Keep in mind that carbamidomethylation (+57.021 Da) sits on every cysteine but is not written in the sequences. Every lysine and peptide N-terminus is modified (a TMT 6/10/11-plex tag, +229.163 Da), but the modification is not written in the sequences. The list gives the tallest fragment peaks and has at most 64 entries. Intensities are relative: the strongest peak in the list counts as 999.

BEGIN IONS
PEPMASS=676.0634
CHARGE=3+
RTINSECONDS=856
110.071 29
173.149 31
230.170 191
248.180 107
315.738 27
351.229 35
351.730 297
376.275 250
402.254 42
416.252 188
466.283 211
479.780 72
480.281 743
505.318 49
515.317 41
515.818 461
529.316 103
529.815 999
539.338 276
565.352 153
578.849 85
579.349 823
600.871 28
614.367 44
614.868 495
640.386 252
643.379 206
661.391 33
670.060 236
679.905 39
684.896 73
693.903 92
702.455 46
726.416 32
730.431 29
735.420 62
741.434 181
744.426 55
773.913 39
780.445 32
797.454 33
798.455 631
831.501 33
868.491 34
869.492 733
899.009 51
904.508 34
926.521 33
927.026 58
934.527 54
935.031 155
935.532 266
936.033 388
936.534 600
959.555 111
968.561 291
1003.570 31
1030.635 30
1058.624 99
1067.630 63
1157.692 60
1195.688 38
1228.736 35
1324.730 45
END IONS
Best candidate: KDEQVVAGTTYK 99%
Modified residues: only the fixed ones
Elemental formula: C82[13C]12H155N18[15N]3O27
Share of listed intensity explained: 69%
Cleavages seen: 10 of 11
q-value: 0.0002
Neutral mass: 2025.168 Da
Annotation: b5^2 529.815; b6^2 579.349; b4^2 480.281; y6 869.492; y5 798.455; b7^2 614.868; b2^2 351.730; y7 968.561; y2 539.338; y3 640.386; y1 376.275; p-18^3 670.060; b8^2 643.379; cleaved tag 230.170; b3^2 416.252; y4 741.434; b4 959.555; b5 1058.624; b9^2 693.903; b9-18^2 684.896; y8 1067.630; b10-18^2 735.420; b6 1157.692; b10^2 744.426; b2 702.455; y10 1324.730; y9 1195.688; b7 1228.736; b3 831.501; y5-18 780.445; a5 1030.635

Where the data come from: Sample source (organism): Thermochaetoides thermophila. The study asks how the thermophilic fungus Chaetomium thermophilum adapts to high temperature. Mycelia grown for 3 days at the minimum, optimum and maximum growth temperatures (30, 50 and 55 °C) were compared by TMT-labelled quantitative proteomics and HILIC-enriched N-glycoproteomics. The sample: strain: CGMCC 3.17990; material: mycelium; medium: CCM medium; time: 3 days growth; temperature: 30, 50 and 55 °C mixed in one TMT set; fraction: 3. Digest: trypsin. Instrument: Q Exactive Plus (fragmentation by HCD).